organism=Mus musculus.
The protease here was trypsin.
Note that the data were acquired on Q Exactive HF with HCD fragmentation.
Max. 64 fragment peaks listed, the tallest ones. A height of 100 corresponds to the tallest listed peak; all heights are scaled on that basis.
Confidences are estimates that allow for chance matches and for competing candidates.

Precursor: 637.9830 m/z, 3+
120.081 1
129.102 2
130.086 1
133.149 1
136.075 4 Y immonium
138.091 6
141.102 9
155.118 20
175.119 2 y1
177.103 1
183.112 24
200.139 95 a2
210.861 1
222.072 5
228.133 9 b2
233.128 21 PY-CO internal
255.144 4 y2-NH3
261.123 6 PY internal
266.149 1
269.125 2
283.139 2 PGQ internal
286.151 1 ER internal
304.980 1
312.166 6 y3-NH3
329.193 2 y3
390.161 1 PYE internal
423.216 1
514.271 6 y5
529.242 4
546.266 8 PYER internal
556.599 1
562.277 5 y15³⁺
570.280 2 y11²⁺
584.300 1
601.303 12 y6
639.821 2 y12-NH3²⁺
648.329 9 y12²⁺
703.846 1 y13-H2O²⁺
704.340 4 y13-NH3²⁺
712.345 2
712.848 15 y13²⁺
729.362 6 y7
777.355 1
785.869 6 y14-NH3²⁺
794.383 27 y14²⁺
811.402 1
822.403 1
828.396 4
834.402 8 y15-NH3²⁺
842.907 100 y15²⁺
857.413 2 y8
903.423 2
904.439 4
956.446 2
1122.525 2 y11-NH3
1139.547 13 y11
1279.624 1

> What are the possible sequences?
NLPYERPGQQQSGQGPR, 0.99